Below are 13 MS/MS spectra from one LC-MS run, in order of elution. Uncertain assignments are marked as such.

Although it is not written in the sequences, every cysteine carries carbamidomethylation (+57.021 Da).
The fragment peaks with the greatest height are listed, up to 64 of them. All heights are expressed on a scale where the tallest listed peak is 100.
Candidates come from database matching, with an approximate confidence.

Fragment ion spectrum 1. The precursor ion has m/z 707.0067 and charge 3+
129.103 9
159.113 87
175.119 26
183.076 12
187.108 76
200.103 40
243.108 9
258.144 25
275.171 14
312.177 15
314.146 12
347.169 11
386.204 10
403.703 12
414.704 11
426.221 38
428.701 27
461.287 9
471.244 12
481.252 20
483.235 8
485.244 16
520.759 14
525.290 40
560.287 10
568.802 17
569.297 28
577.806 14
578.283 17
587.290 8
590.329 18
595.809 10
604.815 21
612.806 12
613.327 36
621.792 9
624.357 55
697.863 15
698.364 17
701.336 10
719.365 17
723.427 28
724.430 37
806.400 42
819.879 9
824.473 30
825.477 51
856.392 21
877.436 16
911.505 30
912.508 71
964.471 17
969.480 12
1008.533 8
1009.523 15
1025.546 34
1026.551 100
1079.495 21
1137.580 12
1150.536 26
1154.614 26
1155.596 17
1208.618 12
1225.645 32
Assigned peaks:
- y4, 461.287
- y5 +E, 590.329
- y6 +E, 719.365
- y7 +S, 806.400
- y7²⁺, 403.703
- y8 +A, 877.436
- y9 +S, 964.471
- y10 +D, 1079.495
- y11 +A, 1150.536
- y15²⁺, 819.879
- b5, 481.252
- b7²⁺ +PD, 347.169
- b8 +Y, 856.392
- b8²⁺, 428.701
- b9 +I, 969.480
- b9²⁺, 485.244
- b10²⁺ +A, 520.759
- b11²⁺ +D, 578.283
- b12²⁺ +S, 621.792
- y1-H2O, 129.103
- b6-H2O, 560.287
- prec-NH3³⁺, 701.336
What it could be:
  KGTGHPDYIADSASEEASRK | 0.99
Theoretical neutral mass: 2117.9978 Da; Observed mass: 2117.998 Da

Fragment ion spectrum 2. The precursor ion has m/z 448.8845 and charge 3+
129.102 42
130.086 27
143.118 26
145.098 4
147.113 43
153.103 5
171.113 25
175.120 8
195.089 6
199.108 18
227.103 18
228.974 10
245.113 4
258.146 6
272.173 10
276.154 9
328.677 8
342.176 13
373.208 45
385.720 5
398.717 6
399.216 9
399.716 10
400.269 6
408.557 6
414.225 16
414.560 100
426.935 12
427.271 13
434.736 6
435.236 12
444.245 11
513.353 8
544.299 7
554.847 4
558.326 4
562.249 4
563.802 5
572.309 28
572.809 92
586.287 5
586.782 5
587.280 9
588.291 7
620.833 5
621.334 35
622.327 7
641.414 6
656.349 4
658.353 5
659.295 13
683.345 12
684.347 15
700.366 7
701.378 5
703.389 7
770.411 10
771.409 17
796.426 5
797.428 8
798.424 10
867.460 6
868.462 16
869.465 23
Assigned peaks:
- y1 +R, 175.120
- y4 +EEE, 562.249
- y5 +P, 659.295
- y9²⁺, 586.782
- a2, 145.098
What it could be:
  TADREIPEEER | 0.90
Theoretical neutral mass: 1343.6317 Da; Observed mass: 1343.632 Da

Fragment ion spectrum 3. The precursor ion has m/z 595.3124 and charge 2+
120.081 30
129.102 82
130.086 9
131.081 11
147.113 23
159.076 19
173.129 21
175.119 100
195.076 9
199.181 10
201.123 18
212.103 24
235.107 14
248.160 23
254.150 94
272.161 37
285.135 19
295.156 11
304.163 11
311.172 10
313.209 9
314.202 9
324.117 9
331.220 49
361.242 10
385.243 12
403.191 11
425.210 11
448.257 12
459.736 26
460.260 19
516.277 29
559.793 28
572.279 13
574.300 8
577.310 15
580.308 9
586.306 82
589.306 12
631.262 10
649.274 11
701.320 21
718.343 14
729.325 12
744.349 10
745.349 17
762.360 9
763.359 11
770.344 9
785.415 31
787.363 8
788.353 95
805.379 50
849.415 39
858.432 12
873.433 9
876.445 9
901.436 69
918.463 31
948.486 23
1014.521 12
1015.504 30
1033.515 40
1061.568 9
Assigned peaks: nothing assigned
What it could be: unassigned
Observed mass: 1188.610 Da

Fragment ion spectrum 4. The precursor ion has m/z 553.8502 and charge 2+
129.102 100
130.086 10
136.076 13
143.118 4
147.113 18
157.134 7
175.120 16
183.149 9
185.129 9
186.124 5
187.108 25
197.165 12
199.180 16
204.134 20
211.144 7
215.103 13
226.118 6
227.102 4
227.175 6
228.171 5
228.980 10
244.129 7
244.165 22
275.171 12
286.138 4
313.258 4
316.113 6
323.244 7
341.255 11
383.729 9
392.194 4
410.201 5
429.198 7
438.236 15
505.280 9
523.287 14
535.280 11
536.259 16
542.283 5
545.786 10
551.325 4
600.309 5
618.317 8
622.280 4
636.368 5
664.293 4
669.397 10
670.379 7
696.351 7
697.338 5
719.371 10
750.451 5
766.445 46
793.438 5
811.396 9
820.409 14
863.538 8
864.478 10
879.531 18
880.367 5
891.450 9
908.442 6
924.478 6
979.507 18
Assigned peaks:
- y1 +K, 147.113
- y2 +P, 244.165
- y6, 669.397
- y7 +P, 766.445
- y7²⁺, 383.729
- y8 +L, 879.531
- b2 +KV, 228.171
- b3 +L, 341.255
- b7, 750.451
- b8 +I, 863.538
- y1-H2O, 129.102
- y1-NH3, 130.086
- b2-NH3, 211.144
- b3-H2O, 323.244
- a3, 313.258
- internal-PPQS, 410.201
- internal-PPQSI, 523.287
What it could be:
  KVLPPQSIPK | 0.99
Theoretical neutral mass: 1105.6859 Da; Observed mass: 1105.686 Da

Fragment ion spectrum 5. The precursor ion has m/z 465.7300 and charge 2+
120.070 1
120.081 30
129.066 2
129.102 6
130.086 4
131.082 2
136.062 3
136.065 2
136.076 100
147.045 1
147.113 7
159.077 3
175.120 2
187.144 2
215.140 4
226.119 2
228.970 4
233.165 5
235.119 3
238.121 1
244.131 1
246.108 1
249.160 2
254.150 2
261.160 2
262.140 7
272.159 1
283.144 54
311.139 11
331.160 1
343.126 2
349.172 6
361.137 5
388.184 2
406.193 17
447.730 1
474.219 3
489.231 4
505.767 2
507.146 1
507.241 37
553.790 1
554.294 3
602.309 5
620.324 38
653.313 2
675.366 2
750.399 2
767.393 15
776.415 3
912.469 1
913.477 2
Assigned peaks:
- y1 +K, 147.113
- y2 +D, 262.140
- y3 +S, 349.172
- y4 +G, 406.193
- y5 +T, 507.241
- y6 +I, 620.324
- y7 +F, 767.393
- b2 +YF, 311.139
- y1-H2O, 129.102
- y1-NH3, 130.086
- y2-H2O, 244.131
- y3-H2O, 331.160
- y4-H2O, 388.184
- y5-H2O, 489.231
- y6-H2O, 602.309
- a2, 283.144
- internal-TG-CO, 131.082
- internal-TG, 159.077
- internal-IT-CO, 187.144
- internal-IT, 215.140
- internal-FI-CO, 233.165
- internal-TGS, 246.108
- internal-ITG-H2O, 254.150
- internal-FI, 261.160
- internal-ITG, 272.159
- internal-TGSD, 361.137
- immonium F, 120.081
- immonium Y, 136.076
What it could be:
  YFITGSDK | 0.99
Theoretical neutral mass: 929.4494 Da; Observed mass: 929.445 Da

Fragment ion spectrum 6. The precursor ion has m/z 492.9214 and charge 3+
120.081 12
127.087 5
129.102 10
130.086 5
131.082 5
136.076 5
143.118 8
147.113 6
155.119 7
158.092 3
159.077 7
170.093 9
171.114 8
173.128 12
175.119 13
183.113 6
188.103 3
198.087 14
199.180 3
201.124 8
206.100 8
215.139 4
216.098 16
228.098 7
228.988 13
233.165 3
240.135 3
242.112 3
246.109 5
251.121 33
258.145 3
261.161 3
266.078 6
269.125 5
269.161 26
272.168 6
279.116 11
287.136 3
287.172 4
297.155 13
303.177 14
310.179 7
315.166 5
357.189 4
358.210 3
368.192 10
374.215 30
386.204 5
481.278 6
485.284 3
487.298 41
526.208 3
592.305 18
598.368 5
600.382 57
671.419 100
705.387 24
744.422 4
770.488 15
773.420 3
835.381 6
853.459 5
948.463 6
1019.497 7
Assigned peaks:
- y1 +K, 147.113
- y2 +Y, 310.179
- y6, 835.381
- y7 +I, 948.463
- y8 +A, 1019.497
- b2 +IS, 201.124
- y1-H2O, 129.102
- y1-NH3, 130.086
- b2-H2O, 183.113
- a2, 173.128
- immonium Y, 136.076
What it could be:
  ISSAVAICHLDYK | 0.90
Theoretical neutral mass: 1475.7443 Da; Observed mass: 1475.742 Da
Probably mixed in: GGTVALLAGAR [z=2] - y1 175.119, b3 216.098, y3 303.177, b4 315.166, y4 374.215, b5 386.204, y5 487.298, y6 600.382, y7 671.419, y8 770.488

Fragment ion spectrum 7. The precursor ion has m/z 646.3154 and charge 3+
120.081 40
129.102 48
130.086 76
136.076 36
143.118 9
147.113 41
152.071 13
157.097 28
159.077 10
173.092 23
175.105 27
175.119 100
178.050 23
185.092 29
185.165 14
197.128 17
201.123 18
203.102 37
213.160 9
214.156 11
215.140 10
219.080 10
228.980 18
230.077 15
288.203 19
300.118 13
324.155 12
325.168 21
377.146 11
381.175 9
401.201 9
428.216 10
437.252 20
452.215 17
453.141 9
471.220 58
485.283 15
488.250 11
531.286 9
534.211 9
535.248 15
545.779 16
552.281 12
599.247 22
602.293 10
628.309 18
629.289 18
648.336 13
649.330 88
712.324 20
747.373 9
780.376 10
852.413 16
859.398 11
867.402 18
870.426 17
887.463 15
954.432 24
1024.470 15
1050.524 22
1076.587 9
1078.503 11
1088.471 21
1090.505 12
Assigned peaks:
- y1 +R, 175.119
- y3 +VY, 437.252
- y4 +D, 552.281
- y5 +P, 649.330
- y5²⁺, 325.168
- y6 +M, 780.376
- y7 +S, 867.402
- y8 +S, 954.432
- b8, 870.426
- y4-NH3, 535.248
- b8-H2O, 852.413
- a2, 159.077
- immonium Y, 136.076
What it could be:
  EGISKPEEISSMPDVYR | 0.99
Theoretical neutral mass: 1935.9248 Da; Observed mass: 1935.924 Da

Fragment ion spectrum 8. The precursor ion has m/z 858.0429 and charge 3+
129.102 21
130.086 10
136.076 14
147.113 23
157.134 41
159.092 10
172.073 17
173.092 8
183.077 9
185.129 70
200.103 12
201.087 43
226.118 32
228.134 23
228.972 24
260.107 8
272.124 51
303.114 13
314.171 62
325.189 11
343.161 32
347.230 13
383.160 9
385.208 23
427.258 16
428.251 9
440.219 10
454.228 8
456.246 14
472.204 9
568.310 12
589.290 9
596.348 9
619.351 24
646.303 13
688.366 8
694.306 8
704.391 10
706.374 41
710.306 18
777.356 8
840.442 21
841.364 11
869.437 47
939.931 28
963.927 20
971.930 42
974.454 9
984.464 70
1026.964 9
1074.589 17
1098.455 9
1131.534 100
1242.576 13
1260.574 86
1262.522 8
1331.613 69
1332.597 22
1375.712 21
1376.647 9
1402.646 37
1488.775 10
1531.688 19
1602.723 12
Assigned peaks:
- y1 +K, 147.113
- y6, 710.306
- y9 +EQM, 1098.455
- y16²⁺, 971.930
- b2 +NG, 172.073
- b3 +M, 303.114
- y1-H2O, 129.102
- y1-NH3, 130.086
- y5-CH4SO, 589.290
- y16-CH4SO²⁺, 939.931
- y17-H2O²⁺, 1026.964
- immonium Y, 136.076
What it could be:
  NGMQAQPQVDKNYEQMGPM[+15.9949]MMK | 0.35
  NGMQAQPQVDKNYEQMGPMM[+15.9949]MK | 0.25
  NGMQAQPQVDKNYEQMGPMMM[+15.9949]K | 0.20
  NGMQAQPQVDKNYEQM[+15.9949]GPMMMK | 0.10
Observed mass: 2571.107 Da
Probably mixed in: IAEAAEFDYSGSQSLK [z=2] - b2 185.129, b3 314.171, y3 347.230, b4 385.208, b5 456.246, y7 706.374, y8 869.437, y9 984.464, y10 1131.534, y11 1260.574, y12 1331.613

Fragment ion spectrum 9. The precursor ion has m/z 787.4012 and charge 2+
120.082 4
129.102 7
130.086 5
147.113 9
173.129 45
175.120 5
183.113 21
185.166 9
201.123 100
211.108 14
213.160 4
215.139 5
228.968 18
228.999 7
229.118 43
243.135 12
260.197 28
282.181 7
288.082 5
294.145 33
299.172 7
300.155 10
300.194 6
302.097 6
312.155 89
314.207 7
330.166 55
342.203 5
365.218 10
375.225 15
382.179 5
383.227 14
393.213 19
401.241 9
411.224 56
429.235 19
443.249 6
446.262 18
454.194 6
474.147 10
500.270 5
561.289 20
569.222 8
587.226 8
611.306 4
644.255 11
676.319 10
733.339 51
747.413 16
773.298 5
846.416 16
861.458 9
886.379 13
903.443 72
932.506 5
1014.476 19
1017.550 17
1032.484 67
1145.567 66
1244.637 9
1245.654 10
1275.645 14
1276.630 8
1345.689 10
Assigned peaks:
- y1 +K, 147.113
- y2 +L, 260.197
- y3 +D, 375.225
- y4 +A, 446.262
- y5 +D, 561.289
- y6 +D, 676.319
- y7 +G, 733.339
- y8 +L, 846.416
- y9 +G, 903.443
- y10 +E, 1032.484
- y11 +I, 1145.567
- y12 +V, 1244.637
- y13 +T, 1345.689
- b2 +EV, 229.118
- b3 +T, 330.166
- b4 +V, 429.235
- y1-H2O, 129.102
- y1-NH3, 130.086
- y10-H2O, 1014.476
- b2-H2O, 211.108
- b3-H2O, 312.155
- b4-H2O, 411.224
- a2, 201.123
- a4, 401.241
- internal-VI-CO, 185.166
- internal-VI, 213.160
- internal-IE-CO, 215.139
- internal-IE, 243.135
- internal-VTV-H2O, 282.181
- internal-GDD, 288.082
- internal-IEG, 300.155
- internal-VTV, 300.194
- internal-DDA, 302.097
- internal-TVI, 314.207
- internal-VIE, 342.203
- internal-TVIE, 443.249
What it could be:
  EVTVIEGLGDDADLK | 0.99
Theoretical neutral mass: 1572.7883 Da; Observed mass: 1572.788 Da

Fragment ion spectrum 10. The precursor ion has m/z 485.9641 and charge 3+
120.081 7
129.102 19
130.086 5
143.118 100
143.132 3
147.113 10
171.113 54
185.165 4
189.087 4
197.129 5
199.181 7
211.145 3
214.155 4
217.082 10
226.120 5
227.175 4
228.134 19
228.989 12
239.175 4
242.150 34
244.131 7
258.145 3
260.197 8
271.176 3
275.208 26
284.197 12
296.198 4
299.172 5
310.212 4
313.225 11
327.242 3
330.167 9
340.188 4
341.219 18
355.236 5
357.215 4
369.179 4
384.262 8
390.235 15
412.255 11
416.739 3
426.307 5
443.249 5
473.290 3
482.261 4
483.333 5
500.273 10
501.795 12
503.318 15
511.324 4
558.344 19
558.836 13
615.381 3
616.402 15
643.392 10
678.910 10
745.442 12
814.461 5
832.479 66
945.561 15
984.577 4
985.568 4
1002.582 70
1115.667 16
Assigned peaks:
- y1 +K, 147.113
- y2 +K, 275.208
- y3 +D, 390.235
- y4 +L, 503.318
- y5 +I, 616.402
- y6 +E, 745.442
- y7 +S, 832.479
- y7²⁺, 416.739
- y8 +I, 945.561
- y9 +G, 1002.582
- y9²⁺, 501.795
- y10 +L, 1115.667
- y12²⁺ +GL, 643.392
- y13²⁺ +A, 678.910
- b2 +VA, 171.113
- b3 +G, 228.134
- b4 +L, 341.219
- b6 +LG, 511.324
- y1-H2O, 129.102
- y1-NH3, 130.086
- y7-H2O, 814.461
- y9-H2O, 984.577
- a2, 143.118
- a4, 313.225
- a6, 483.333
- internal-SE-CO, 189.087
- internal-LL-CO, 199.181
- internal-SE, 217.082
- internal-LL, 227.175
- internal-AGL, 242.150
- internal-DK, 244.131
- internal-GIS, 258.145
- internal-GLL, 284.197
- internal-ISE, 330.167
- internal-AGLL, 355.236
- internal-LDK, 357.215
- internal-ISEI, 443.249
What it could be:
  VAGLLGISEILDKK | 0.99
Theoretical neutral mass: 1454.8708 Da; Observed mass: 1454.870 Da

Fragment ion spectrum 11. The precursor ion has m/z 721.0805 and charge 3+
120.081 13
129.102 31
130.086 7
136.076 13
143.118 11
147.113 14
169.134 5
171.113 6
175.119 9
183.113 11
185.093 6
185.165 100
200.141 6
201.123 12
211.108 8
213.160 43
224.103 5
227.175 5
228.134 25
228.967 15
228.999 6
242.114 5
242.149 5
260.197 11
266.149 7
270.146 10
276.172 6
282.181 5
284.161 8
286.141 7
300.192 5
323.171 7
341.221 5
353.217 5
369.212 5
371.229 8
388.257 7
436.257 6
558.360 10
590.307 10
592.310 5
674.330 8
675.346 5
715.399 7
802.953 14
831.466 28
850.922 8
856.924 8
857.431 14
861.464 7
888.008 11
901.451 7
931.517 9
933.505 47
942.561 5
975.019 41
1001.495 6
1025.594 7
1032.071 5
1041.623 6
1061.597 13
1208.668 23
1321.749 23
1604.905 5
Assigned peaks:
- y1 +K, 147.113
- y2 +L, 260.197
- y3 +Q, 388.257
- y5 +AV, 558.360
- y8 +PYD, 933.505
- y9 +K, 1061.597
- y10 +F, 1208.668
- y11 +I, 1321.749
- y14 +PSV, 1604.905
- y14²⁺, 802.953
- y15²⁺ +G, 831.466
- y16²⁺ +L, 888.008
- y17²⁺ +S, 931.517
- b2 +VL, 213.160
- b3 +S, 300.192
- y1-H2O, 129.102
- y1-NH3, 130.086
- y3-NH3, 371.229
- b3-H2O, 282.181
- b4-H2O, 369.212
- a2, 185.165
- prec-NH3³⁺, 715.399
- internal-LG-CO, 143.118
- internal-LG, 171.113
- internal-LS-H2O, 183.113
- internal-PS, 185.093
- internal-VQ-CO, 200.141
- internal-LS, 201.123
- internal-GPS-H2O, 224.103
- internal-VQ, 228.134
- internal-GPS, 242.114
- internal-QL, 242.149
- internal-PSV-H2O, 266.149
- internal-FK, 276.172
- internal-PSV, 284.161
- internal-DAV, 286.141
- internal-VQL, 341.221
- immonium F, 120.081
- immonium Y, 136.076
What it could be:
  VLSSLGPSVIFKPYDAVQLK | 0.99
Theoretical neutral mass: 2160.2194 Da; Observed mass: 2160.220 Da

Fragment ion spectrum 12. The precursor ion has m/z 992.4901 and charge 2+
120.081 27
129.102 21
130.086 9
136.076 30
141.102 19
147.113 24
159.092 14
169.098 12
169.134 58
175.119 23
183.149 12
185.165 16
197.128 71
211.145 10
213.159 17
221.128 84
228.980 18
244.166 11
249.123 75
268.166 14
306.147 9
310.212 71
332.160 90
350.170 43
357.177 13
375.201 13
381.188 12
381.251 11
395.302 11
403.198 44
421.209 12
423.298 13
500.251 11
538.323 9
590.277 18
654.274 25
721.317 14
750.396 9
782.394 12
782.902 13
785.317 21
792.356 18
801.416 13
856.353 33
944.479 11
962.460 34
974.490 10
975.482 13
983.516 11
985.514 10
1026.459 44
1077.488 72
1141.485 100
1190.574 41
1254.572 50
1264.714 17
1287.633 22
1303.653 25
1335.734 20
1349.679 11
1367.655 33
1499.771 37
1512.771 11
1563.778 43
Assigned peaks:
- y1 +K, 147.113
- y6, 654.274
- y7 +M, 785.317
- y8 +A, 856.353
- y10 +GI, 1026.459
- y11 +D, 1141.485
- y12 +I, 1254.572
- y13 +L, 1367.655
- y15 +PV, 1563.778
- y15²⁺, 782.394
- b2 +TF, 249.123
- b3 +T, 350.170
- b4 +A, 421.209
- y1-H2O, 129.102
- y1-NH3, 130.086
- y6-CH4SO, 590.277
- y7-CH4SO, 721.317
- y8-CH4SO, 792.356
- y10-CH4SO, 962.460
- y11-CH4SO, 1077.488
- y12-CH4SO, 1190.574
- y13-CH4SO, 1303.653
- y15-CH4SO, 1499.771
- y15-CH4SO²⁺, 750.396
- b3-H2O, 332.160
- b4-H2O, 403.198
- b5-H2O, 500.251
- a2, 221.128
- internal-AP-CO, 141.102
- internal-AP, 169.098
- internal-PV-CO, 169.134
- internal-VL-CO, 185.165
- internal-PV, 197.128
- internal-VL, 213.159
- internal-APV, 268.166
- internal-PVL, 310.212
- internal-DGIA, 357.177
- internal-APVL, 381.251
- internal-PVLI, 423.298
- internal-PVLID, 538.323
- immonium F, 120.081
- y15²⁺ iso1, 782.902
What it could be:
  TFTAPVLIDGIAMGSESM[+15.9949]K | 0.95
Theoretical neutral mass: 1982.9693 Da; Observed mass: 1982.966 Da

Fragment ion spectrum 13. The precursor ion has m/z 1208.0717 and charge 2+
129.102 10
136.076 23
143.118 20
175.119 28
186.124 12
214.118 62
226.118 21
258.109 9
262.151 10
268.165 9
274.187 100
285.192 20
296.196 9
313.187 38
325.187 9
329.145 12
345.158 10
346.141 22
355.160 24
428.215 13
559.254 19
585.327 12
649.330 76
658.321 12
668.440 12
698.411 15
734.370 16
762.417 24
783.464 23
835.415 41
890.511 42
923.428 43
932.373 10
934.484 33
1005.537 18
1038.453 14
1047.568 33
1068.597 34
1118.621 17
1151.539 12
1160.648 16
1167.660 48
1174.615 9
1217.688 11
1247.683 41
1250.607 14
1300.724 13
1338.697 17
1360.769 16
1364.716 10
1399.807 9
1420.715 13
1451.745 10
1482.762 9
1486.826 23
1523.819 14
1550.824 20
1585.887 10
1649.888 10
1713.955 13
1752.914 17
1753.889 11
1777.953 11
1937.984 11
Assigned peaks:
- y8, 923.428
- y9 +D, 1038.453
- y10 +I, 1151.539
- y11 +V, 1250.607
- y13 +GL, 1420.715
- y1-H2O, 129.102
What it could be:
  MFADPFNTAGLVIDPTMNEGFK | 0.60
Observed mass: 2414.129 Da

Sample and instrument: Sample conditions: organism: Metallosphaera javensis; material: whole cells; treatment: none (host monoculture). The peptides result from digestion with trypsin. Instrument used: Orbitrap Exploris 480. Fragmentation used: HCD.